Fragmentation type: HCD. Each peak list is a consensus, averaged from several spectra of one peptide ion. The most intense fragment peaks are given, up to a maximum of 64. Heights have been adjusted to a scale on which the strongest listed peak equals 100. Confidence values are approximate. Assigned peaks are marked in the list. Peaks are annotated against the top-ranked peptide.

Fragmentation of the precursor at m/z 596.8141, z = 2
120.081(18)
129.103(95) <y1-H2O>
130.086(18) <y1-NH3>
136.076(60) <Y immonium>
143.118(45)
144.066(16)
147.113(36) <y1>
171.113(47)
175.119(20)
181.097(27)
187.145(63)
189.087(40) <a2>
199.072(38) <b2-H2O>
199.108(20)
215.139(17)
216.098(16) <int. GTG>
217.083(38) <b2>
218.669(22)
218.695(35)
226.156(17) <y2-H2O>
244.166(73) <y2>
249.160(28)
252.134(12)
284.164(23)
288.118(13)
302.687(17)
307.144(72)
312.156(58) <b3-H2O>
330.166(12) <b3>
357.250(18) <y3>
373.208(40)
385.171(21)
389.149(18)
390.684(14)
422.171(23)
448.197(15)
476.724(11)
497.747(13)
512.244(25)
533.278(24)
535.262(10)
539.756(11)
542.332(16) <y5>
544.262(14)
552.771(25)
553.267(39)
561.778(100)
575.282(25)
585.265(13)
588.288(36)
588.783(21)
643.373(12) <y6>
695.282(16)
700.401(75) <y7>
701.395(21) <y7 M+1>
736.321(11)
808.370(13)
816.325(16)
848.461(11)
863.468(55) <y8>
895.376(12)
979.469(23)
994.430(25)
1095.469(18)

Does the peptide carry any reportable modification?
Negative.

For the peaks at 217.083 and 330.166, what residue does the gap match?
Measured gap 113.083 versus residue mass 113.084: a match to leucine or isoleucine (L/I).

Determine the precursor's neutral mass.
1191.614 Da, where the mass equals 2 times (m/z − 1.00728).

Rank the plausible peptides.
DTLYGTGQLPK
Match confidence: 99%

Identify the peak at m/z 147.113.
The peak at m/z 147.113 is the ion y1, which here means the last residue (K), charge 1+.

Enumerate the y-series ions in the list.
y1, y2, y3, y5, y6, y7 and y8.

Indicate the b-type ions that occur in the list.
b2 and b3.

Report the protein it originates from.
Serine--tRNA ligase (serS, P0A8L1), residues 202 to 212.